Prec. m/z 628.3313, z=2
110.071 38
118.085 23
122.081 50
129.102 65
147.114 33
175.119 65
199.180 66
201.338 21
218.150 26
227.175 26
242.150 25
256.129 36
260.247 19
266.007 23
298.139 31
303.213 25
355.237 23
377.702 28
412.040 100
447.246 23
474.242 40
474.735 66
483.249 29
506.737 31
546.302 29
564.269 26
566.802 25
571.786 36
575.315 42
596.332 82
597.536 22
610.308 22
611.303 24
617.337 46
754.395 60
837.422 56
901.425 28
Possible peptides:
#1 LLQM[Oxidation]HANERK, high, 99%
PTMs: oxidation on M4; Elemental formula: C52H90N18O16S; Monoisotopic mass: 1254.6503 Da; Backbone bonds with an ion: 8 of 9; Precursor neutral mass: 1254.648 Da; Residues the ladder does not order: N7-E8
Peaks accounted for: 110.071 -> imm H; 129.102 -> y1-H2O; 147.114 -> y1; 199.180 -> a2; 227.175 -> b2; 303.213 -> y2; 355.237 -> b3; 377.702 -> y6++; 506.737 -> y8-NH3++; 546.302 -> y4; 571.786 -> y9++; 596.332 -> prec-CH4SO++; 617.337 -> y5; 754.395 -> y6; 901.425 -> y7

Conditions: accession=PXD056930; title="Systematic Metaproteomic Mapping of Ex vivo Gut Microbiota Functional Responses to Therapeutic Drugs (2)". Conditions of this sample: organism: human gut metagenome; material: feces (ex vivo cultured gut microbiota). The protease here was trypsin. Note that the data were acquired on Orbitrap Exploris 480 with HCD fragmentation.